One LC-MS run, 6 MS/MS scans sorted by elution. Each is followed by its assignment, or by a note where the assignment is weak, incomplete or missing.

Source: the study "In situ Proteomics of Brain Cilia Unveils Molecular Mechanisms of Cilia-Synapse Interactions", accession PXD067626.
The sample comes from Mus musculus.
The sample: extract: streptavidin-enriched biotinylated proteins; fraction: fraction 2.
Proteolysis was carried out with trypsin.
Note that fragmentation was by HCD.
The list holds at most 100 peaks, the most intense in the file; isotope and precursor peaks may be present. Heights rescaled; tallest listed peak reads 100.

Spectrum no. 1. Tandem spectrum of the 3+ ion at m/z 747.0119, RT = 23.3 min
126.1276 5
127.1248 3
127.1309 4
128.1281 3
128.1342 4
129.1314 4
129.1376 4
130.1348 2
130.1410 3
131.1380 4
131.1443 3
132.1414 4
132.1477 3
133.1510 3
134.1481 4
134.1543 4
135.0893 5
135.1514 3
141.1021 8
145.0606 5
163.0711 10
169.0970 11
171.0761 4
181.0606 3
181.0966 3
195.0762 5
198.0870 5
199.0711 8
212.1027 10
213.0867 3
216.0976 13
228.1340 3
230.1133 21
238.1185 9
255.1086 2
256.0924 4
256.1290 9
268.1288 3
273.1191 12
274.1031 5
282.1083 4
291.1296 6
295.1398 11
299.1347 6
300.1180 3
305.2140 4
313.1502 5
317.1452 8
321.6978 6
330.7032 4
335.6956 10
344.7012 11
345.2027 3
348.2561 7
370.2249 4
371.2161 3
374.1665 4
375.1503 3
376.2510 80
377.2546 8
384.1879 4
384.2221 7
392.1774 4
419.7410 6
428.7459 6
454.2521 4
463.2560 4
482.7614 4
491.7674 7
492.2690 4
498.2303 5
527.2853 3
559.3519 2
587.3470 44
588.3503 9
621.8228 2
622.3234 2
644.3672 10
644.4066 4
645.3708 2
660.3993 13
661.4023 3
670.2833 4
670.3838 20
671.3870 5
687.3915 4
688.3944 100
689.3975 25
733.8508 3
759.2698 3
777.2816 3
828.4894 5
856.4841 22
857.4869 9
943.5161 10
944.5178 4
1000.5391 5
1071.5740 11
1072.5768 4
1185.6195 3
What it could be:
- (tmtpro)-APNTPASGANGDGSMSQTQSG [0.99]
PTMs: a TMTpro tag on the N-terminus; Explained intensity: 78%; Stretches of unproven order: P2-N3, P5-A6, G11-Q17, S20-G21
Fragment matches: b4 = 688.3944, b1 = 376.2510, b3 = 587.3470, b4 isotope = 689.3975, b6 = 856.4841, internal QT = 230.1133, b4-H2O = 670.3838, internal NT = 216.0976, a4 = 660.3993, y3-H2O = 273.1191, internal PA = 169.0970, internal PNT-H2O = 295.1398, b9 = 1071.5740, y2 = 163.0711, b7 = 943.5161, internal PN = 212.1027, internal PAS = 256.1290, b3 isotope = 588.3503, b6 isotope = 857.4869, internal PAS-H2O = 238.1185, internal PA-CO = 141.1021, b1 isotope = 377.2546, internal SQT = 317.1452, a1 = 348.2561, internal SQT-H2O = 299.1347, y3 = 291.1296, b4-H2O isotope = 671.3870, y3-NH3 = 274.1031, b8 = 1000.5391, y2-H2O = 145.0606, internal NT-H2O = 198.0870, internal PNT = 313.1502, internal PASGAN = 498.2303, reporter ion = 126.1276, a6 = 828.4894, y4 = 392.1774, internal NTPA = 384.1879, y4-H2O = 374.1665, reporter ion = 129.1376, reporter ion = 132.1414, cleaved tag = 305.2140, reporter ion = 134.1481, reporter ion = 127.1309, reporter ion = 129.1314, b7 isotope = 944.5178, reporter ion = 128.1342, reporter ion = 134.1543, reporter ion = 131.1380, b9 isotope = 1072.5768, reporter ion = 133.1510, reporter ion = 128.1281, reporter ion = 127.1248, b10 = 1185.6195, reporter ion = 135.1514, reporter ion = 131.1443, reporter ion = 132.1477, a4 isotope = 661.4023, y4-NH3 = 375.1503, reporter ion = 130.1410, reporter ion = 130.1348, a3 = 559.3519

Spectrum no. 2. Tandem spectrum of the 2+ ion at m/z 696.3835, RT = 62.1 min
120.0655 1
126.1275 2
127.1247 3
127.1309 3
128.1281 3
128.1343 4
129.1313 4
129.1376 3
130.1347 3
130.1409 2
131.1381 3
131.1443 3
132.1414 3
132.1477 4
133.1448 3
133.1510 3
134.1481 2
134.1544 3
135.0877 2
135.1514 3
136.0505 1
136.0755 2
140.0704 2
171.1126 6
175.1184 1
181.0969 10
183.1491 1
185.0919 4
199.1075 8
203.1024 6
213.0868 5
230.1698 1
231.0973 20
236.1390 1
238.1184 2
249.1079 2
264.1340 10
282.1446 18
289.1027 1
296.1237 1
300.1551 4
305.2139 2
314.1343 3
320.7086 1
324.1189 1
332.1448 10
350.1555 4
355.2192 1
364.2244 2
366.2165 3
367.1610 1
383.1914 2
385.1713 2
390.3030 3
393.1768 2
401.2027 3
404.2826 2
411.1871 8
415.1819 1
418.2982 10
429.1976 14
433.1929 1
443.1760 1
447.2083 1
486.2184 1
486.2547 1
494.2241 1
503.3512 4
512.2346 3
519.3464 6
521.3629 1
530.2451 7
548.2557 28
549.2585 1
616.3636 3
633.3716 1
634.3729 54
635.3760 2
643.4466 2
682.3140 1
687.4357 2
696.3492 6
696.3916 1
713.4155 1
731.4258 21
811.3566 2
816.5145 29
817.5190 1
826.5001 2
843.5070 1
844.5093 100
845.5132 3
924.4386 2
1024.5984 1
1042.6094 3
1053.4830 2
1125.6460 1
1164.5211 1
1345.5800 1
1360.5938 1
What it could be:
- (tmtpro)-LTDPIPTTET [0.99]
PTMs: a TMTpro tag on the N-terminus; Explained intensity: 83%; Stretches of unproven order: P6-T7
Fragment matches: b5 = 844.5093, b3 = 634.3729, a5 = 816.5145, y5 = 548.2557, b4 = 731.4258, y2-H2O = 231.0973, internal PTT-H2O = 282.1446, internal PTTE = 429.1976, y3-H2O = 332.1448, b1 = 418.2982, internal PT-H2O = 181.0969, internal PT = 199.1075, y5-H2O = 530.2451, b2 = 519.3464, internal TT = 203.1024, internal PT-CO = 171.1126, internal DP = 213.0868, y3 = 350.1555, reporter ion = 128.1343, internal DP-CO = 185.0919, reporter ion = 129.1313, internal PTT = 300.1551, reporter ion = 132.1477, reporter ion = 132.1414, reporter ion = 133.1448, reporter ion = 130.1347, reporter ion = 131.1381, reporter ion = 134.1544, b7 = 1042.6094, internal TDP = 314.1343, reporter ion = 135.1514, reporter ion = 127.1247, reporter ion = 127.1309, b3-H2O = 616.3636, reporter ion = 129.1376, reporter ion = 128.1281, b5 isotope = 845.5132, a1 = 390.3030, reporter ion = 131.1443, reporter ion = 133.1510, reporter ion = 134.1481, cleaved tag = 305.2139, reporter ion = 126.1275, reporter ion = 130.1409, y2 = 249.1079, b5-H2O = 826.5001, b3 isotope = 635.3760, a5 isotope = 817.5190, y1 = 120.0655, b4-H2O = 713.4155, b8-H2O = 1125.6460, internal TDP-H2O = 296.1237, y4-H2O = 433.1929, y5 isotope = 549.2585, b7-H2O = 1024.5984

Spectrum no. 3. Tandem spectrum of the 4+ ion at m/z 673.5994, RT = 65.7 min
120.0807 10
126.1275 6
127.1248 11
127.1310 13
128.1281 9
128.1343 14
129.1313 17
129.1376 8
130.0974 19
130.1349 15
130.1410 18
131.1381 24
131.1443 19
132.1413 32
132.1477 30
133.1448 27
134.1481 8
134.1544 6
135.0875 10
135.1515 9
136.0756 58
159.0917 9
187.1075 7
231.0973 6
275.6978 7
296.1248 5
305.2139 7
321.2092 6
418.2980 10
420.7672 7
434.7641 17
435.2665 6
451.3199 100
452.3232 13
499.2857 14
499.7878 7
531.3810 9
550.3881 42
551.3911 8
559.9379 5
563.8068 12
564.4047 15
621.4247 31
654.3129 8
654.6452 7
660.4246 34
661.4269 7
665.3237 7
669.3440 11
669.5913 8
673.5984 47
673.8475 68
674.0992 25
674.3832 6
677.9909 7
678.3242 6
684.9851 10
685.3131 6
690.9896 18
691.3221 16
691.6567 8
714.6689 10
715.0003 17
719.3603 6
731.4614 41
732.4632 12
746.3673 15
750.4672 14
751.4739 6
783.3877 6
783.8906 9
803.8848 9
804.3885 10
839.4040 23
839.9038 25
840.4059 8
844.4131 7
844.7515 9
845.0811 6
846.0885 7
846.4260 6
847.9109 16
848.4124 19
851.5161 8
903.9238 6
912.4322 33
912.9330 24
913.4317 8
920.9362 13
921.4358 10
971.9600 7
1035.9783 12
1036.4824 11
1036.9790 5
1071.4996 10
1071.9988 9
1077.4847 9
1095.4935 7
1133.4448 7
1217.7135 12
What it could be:
- (tmtpro)-LLEAHEEQNSEAYTEAVK(tmtpro) + a sodium ion in place of a proton (+21.982 Da) (site open) [0.90]
Fragment matches: y1 = 451.3199, prec++++ isotope = 673.8475, imm(Y) = 136.0756, prec++++ = 673.5984, y2 = 550.3881, b4 = 731.4614, b3 = 660.4246, y13++ = 912.4322, reporter ion = 132.1413, y3 = 621.4247, reporter ion = 132.1477, reporter ion = 133.1448, b12++ isotope = 839.9038, prec++++ 2nd isotope = 674.0992, reporter ion = 131.1381, y13++ isotope = 912.9330, b12++ = 839.4040, y12++ isotope = 848.4124, reporter ion = 131.1443, reporter ion = 130.1410, b5++ = 434.7641, reporter ion = 129.1313, y12++ = 847.9109, reporter ion = 130.1349, y4 = 750.4672, reporter ion = 128.1343, b6++ = 499.2857, y1 isotope = 452.3232, b13++ = 920.9362, reporter ion = 127.1310, b15++ = 1035.9783, b4 isotope = 732.4632, b7++ = 563.8068, b15++ isotope = 1036.4824, reporter ion = 127.1248, prec-NH3++++ = 669.3440, b11++ isotope = 804.3885, b16++ = 1071.4996, b13++ isotope = 921.4358, b1 = 418.2980, b16++ isotope = 1071.9988, reporter ion = 128.1281, b11++ = 803.8848, reporter ion = 135.1515, b2 = 531.3810, y11++ isotope = 783.8906, reporter ion = 129.1376, y14+++ = 654.3129, y13++ 2nd isotope = 913.4317, y5 = 851.5161, b12++ 2nd isotope = 840.4059, y2 isotope = 551.3911, reporter ion = 134.1481, prec-NH3++++ isotope = 669.5913, b3 isotope = 661.4269, y15+++ = 677.9909, b6++ isotope = 499.7878, y2++ = 275.6978, y14-H2O++ = 971.9600, cleaved tag = 305.2139, y14+++ isotope = 654.6452, reporter ion = 126.1275, y15+++ isotope = 678.3242, b5++ isotope = 435.2665, y10++ = 719.3603, y11++ = 783.3877, reporter ion = 134.1544, y13-NH3++ = 903.9238, y4 isotope = 751.4739, internal TE = 231.0973, b15++ 2nd isotope = 1036.9790

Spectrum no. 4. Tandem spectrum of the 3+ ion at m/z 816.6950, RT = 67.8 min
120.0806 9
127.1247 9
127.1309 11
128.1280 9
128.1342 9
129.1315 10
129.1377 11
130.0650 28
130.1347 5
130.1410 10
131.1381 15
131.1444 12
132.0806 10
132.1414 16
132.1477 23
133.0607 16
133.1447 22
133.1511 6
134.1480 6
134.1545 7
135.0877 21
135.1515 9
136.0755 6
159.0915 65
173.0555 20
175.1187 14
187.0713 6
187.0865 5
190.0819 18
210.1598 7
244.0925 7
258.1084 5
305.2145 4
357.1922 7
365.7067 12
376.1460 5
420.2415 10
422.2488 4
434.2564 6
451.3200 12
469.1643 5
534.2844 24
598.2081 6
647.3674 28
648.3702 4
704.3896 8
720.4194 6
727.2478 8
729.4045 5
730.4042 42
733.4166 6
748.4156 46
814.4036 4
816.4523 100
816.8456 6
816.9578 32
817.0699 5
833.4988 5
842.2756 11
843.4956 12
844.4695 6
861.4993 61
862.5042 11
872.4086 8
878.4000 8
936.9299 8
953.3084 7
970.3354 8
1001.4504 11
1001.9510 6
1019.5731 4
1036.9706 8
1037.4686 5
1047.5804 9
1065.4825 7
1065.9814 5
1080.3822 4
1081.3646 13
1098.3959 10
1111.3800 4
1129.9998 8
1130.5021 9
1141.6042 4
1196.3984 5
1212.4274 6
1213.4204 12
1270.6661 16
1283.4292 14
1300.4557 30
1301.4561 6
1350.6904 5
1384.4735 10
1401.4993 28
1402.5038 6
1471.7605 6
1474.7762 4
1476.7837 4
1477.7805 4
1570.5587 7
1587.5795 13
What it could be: unassigned

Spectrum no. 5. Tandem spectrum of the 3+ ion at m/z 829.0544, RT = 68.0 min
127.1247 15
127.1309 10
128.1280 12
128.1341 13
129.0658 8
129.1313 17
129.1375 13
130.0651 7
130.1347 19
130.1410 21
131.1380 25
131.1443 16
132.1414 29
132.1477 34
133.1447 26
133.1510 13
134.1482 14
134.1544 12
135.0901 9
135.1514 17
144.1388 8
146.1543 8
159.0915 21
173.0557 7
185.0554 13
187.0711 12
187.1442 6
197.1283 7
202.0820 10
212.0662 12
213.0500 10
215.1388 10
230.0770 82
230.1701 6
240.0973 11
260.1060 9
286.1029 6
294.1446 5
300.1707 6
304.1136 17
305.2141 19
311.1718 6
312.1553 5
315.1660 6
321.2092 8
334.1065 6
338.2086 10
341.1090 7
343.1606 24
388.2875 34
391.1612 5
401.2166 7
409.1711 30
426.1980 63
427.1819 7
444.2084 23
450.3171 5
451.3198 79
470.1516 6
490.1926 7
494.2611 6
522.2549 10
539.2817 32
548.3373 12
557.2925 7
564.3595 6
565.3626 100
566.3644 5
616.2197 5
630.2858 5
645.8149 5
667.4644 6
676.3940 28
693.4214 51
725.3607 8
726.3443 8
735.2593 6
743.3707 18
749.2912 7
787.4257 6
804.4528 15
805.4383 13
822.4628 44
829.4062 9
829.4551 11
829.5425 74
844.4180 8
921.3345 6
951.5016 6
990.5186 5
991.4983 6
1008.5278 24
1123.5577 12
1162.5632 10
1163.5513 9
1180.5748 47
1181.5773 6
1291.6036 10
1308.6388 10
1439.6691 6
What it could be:
- DNLTLWTSDMQGDGEEQNK(tmtpro) [0.99]
PTMs: a TMTpro tag on K19; Explained intensity: 78%; Stretches of unproven order: D1-N2, S8-D9
Fragment matches: y2 = 565.3626, b2 = 230.0770, y1 = 451.3198, b4-H2O = 426.1980, y3 = 693.4214, y8 = 1180.5748, y4 = 822.4628, reporter ion = 132.1477, b5-H2O = 539.2817, reporter ion = 132.1414, y3-NH3 = 676.3940, reporter ion = 133.1447, reporter ion = 131.1380, y6 = 1008.5278, b3 = 343.1606, b4 = 444.2084, reporter ion = 130.1410, imm(W) = 159.0915, cleaved tag = 305.2141, reporter ion = 130.1347, b6 = 743.3707, reporter ion = 135.1514, internal TSD = 304.1136, reporter ion = 129.1313, reporter ion = 131.1443, reporter ion = 127.1247, y4-H2O = 804.4528, reporter ion = 134.1482, reporter ion = 129.1375, reporter ion = 128.1341, reporter ion = 133.1510, y4-NH3 = 805.4383, y7 = 1123.5577, reporter ion = 128.1280, internal GE = 187.0711, y2-NH3 = 548.3373, b2-H2O = 212.0662, reporter ion = 134.1544, internal LT = 215.1388, reporter ion = 127.1309, y9 = 1308.6388, a2 = 202.0820, y8-H2O = 1162.5632, b2-NH3 = 213.0500, y9-NH3 = 1291.6036, internal MQ = 260.1060, y8-NH3 = 1163.5513, b7 = 844.4180, b6-H2O = 725.3607, b6-NH3 = 726.3443, b5 = 557.2925, internal LT-H2O = 197.1283, internal GD = 173.0557, internal TLW = 401.2166, internal WTSD = 490.1926, b4-NH3 = 427.1819, y6-NH3 = 991.4983, a3 = 315.1660, internal SDM = 334.1065, y8 isotope = 1181.5773, y5 = 951.5016, internal LW = 300.1707, internal TSD-H2O = 286.1029, y10 = 1439.6691, internal LT-CO = 187.1442, y6-H2O = 990.5186, y9-H2O++ = 645.8149, y2 isotope = 566.3644

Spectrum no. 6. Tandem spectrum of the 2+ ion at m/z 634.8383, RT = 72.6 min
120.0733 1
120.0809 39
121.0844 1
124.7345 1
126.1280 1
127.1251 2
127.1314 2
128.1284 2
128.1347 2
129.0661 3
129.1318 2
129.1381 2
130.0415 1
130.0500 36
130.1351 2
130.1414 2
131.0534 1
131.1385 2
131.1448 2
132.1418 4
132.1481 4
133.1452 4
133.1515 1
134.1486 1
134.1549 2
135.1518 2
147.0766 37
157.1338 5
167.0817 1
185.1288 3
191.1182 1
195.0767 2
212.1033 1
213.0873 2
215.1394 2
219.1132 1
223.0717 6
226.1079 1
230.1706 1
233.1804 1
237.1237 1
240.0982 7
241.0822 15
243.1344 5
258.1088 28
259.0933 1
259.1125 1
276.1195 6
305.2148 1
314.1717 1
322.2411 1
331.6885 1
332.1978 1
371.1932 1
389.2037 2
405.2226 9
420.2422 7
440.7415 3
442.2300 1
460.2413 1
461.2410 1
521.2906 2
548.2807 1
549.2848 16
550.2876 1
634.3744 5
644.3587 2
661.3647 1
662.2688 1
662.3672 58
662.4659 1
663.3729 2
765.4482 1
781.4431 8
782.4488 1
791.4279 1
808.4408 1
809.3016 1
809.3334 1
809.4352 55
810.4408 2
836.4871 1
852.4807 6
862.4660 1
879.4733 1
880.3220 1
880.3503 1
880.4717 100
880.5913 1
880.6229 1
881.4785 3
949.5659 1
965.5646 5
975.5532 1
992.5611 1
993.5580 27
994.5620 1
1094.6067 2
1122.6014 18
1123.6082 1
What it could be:
- (tmtpro)-DELFALEQ [0.99]
PTMs: a TMTpro tag on the N-terminus; Explained intensity: 83%; Stretches of unproven order: none
Fragment matches: b5 = 880.4717, b3 = 662.3672, b4 = 809.4352, imm(F) = 120.0809, y1 = 147.0766, y2-H2O = 258.1088, b6 = 993.5580, b7 = 1122.6014, b2 = 549.2848, a4 = 781.4431, b1 = 420.2422, y2 = 276.1195, a5 = 852.4807, internal EL = 243.1344, internal AL-CO = 157.1338, a6 = 965.5646, reporter ion = 132.1481, reporter ion = 132.1418, reporter ion = 133.1452, b5 isotope = 881.4785, internal AL = 185.1288, y1-H2O = 129.0661, internal EL-CO = 215.1394, reporter ion = 131.1385, reporter ion = 129.1318, b3-H2O = 644.3587, a7 = 1094.6067, reporter ion = 131.1448, reporter ion = 130.1414, reporter ion = 135.1518, y3 = 389.2037, reporter ion = 128.1347, a2 = 521.2906, reporter ion = 128.1284, b4 isotope = 810.4408, reporter ion = 130.1351, reporter ion = 129.1381, reporter ion = 127.1314, reporter ion = 134.1549, reporter ion = 127.1251, b3 isotope = 663.3729, reporter ion = 133.1515, reporter ion = 134.1486, internal FA = 219.1132, internal ALE = 314.1717, b4-H2O = 791.4279, y3-H2O = 371.1932, reporter ion = 126.1280, b6 isotope = 994.5620, b5-H2O = 862.4660, y2-NH3 = 259.0933, y4 = 460.2413, b7 isotope = 1123.6082, internal FA-CO = 191.1182, cleaved tag = 305.2148, internal LFA = 332.1978, imm(F) isotope = 121.0844, b2 isotope = 550.2876, b6-H2O = 975.5532, y2-H2O isotope = 259.1125, internal ELFA = 461.2410, a4 isotope = 782.4488, y4-H2O = 442.2300